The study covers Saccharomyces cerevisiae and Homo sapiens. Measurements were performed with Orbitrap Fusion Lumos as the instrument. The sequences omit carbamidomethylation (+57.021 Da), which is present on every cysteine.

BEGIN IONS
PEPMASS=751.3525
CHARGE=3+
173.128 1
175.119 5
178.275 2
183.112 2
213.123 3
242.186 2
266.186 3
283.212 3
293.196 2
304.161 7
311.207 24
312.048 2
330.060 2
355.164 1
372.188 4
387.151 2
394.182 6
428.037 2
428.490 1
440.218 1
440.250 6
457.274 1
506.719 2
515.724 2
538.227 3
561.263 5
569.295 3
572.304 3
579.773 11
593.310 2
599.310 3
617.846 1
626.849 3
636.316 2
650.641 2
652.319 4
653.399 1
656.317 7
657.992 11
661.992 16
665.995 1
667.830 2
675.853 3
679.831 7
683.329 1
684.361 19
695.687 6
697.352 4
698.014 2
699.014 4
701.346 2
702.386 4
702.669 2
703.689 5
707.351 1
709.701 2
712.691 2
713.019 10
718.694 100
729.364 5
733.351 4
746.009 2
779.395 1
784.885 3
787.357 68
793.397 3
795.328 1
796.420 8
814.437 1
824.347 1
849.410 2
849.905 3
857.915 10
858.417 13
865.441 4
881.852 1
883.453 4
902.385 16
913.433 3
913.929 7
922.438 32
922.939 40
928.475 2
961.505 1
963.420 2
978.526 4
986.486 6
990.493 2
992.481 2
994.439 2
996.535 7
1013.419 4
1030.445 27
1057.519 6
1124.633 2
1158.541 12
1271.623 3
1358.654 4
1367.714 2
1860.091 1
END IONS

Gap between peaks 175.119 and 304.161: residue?
For a gap of 129.042, the match is glutamate (E), with residue mass 129.043.

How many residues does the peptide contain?
The peptide is 18 residues long.

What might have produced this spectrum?
S(+79.97)LKEEQVSIKQDPEQEER
How sure: firm, 99%

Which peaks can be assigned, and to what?
718.694 -> precursor-H3PO4^3, 787.357 -> y6, 922.939 -> y15^2 M+1, 922.438 -> y15^2, 1030.445 -> y8, 311.207 -> b3-H3PO4, 684.361 -> b12-H3PO4^2, 902.385 -> y7, 858.417 -> y14^2 M+1, 1158.541 -> y9, 579.773 -> y9^2, 657.992 -> y16^3, 857.915 -> y14^2, 796.420 -> b7-H3PO4, 304.161 -> y2, 679.831 -> y11^2, 996.535 -> b9-H3PO4, 913.929 -> y15-NH3^2, 695.687 -> y17^3, 394.182 -> y6^2, 986.486 -> y16^2, 440.250 -> b4-H3PO4, 561.263 -> y4, 175.119 -> y1, 729.364 -> y12^2, 883.453 -> b8-H3PO4, 697.352 -> b6-H3PO4, 372.188 -> internal KQD, 733.351 -> b12^2, 1358.654 -> y11, 1013.419 -> y8-NH3, 913.433 -> y15-H2O^2, 784.885 -> y13-NH3^2, 793.397 -> y13^2, 569.295 -> b5-H3PO4, 1271.623 -> y10, 626.849 -> b11-H3PO4^2, 538.227 -> b4, 849.905 -> y14-NH3^2 M+1, 515.724 -> y8^2, 636.316 -> y10^2, 242.186 -> internal LK, 387.151 -> internal EEQ, 506.719 -> y8-H2O^2, 1367.714 -> b12-H3PO4, 849.410 -> y14-NH3^2, 963.420 -> b8-H2O, 1124.633 -> b10-H3PO4, 183.112 -> b2-H3PO4, 795.328 -> b6, 355.164 -> internal PEQ, 457.274 -> internal SIKQ